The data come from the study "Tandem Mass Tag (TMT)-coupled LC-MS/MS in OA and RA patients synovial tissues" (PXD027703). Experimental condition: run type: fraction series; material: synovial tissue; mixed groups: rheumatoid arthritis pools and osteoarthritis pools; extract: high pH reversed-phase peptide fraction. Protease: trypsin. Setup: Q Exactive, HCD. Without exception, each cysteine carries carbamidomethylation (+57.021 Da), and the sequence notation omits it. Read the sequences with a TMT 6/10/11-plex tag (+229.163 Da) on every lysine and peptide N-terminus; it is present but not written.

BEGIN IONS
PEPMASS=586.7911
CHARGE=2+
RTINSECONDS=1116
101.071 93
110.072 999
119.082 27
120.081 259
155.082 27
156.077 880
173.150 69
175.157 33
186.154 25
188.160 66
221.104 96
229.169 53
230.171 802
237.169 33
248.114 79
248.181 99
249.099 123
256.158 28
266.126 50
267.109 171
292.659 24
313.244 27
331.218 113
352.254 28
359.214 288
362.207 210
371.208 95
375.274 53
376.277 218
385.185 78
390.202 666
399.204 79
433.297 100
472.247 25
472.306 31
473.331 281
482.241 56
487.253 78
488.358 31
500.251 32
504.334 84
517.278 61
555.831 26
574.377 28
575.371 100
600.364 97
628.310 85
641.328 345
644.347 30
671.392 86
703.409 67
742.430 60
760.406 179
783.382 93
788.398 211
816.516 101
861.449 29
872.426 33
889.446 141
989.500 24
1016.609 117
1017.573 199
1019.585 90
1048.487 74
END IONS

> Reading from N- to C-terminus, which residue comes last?
H (histidine).

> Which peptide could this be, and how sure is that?
- CPPGFTQH [firm]

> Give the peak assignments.
imm. H = 110.072 | y1 = 156.077 | tag ion = 230.171 | b1 = 390.202 | b4 = 641.328 | imm. F = 120.081 | b5 = 788.398 | a1 = 362.207 | a5 = 760.406 | y2-NH3 = 267.109 | b6 = 889.446 | imm. Q = 101.071 | y7 = 783.382 | internal PPGFTQ = 628.310 | internal PPGF = 399.204 | b2 = 487.253 | y3 = 385.185 | y2-H2O = 266.126 | internal PPGFT = 500.251 | a6 = 861.449 | internal PG = 155.082

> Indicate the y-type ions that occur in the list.
y1, y3 and y7.

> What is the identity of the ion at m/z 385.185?
Ion: y3. m/z: 385.185. Corresponds to the last 3 residues (TQH), charge 1+.

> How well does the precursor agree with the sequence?
The calculated m/z comes out at 586.7896, for an error of +2.5 ppm.

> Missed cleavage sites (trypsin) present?
Count: 0.